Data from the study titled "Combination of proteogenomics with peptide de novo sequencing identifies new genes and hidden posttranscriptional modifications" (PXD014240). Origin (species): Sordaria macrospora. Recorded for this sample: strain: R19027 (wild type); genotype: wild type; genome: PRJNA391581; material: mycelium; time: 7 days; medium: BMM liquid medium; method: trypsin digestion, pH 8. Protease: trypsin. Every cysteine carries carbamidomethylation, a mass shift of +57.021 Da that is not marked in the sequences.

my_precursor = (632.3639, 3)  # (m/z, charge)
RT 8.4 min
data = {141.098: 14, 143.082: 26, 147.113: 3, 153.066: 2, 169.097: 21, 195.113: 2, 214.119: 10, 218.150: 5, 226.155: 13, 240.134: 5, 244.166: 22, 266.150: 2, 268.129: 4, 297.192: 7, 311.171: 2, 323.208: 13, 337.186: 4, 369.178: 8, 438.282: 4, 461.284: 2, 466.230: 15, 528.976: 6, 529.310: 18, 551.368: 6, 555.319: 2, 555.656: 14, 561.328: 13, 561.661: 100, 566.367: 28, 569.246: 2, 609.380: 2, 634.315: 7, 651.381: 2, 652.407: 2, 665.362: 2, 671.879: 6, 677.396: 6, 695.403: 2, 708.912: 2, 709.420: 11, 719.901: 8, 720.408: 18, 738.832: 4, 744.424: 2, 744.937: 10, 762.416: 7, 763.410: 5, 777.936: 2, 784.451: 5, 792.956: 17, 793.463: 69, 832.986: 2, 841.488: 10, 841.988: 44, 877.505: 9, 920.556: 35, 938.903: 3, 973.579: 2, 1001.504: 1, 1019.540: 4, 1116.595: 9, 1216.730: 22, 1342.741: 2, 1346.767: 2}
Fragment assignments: 147.113 [y1], 244.166 [y2], 566.367 [y5], 695.403 [y6], 920.556 [y8], 1216.730 [y11], 708.912 [y13++], 792.956 [y15++], 841.488 [y16++], 561.328 [y16+++], 143.082 [b2], 214.119 [b3], 311.171 [b4], 665.362 [b14++], 762.416 [b16++], 226.155 [y2-H2O], 677.396 [y6-H2O], 784.451 [y15-NH3++], 240.134 [internal AAP], 266.150 [internal APP], 297.192 [internal PAK], 323.208 [internal PPK], 337.186 [internal AAPP], 369.178 [internal PAAE], 466.230 [internal PPAAE], 651.381 [internal PAKPKE]
Peptide call: AAAPPAAEPAKPKEPPKPK
Reliability: 99%
PTMs: none
Formula: C87H143N23O24
Calculated monoisotopic mass: 1894.0676 Da
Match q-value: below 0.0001
From protein: Uncharacterized protein (SMACR_01977, A0A8S8ZPR4)
Protein positions: 304-322
Organism: Sordaria macrospora
Order not shown by the fragments: P5-A6, A7-E8, P9-K11, P12-K13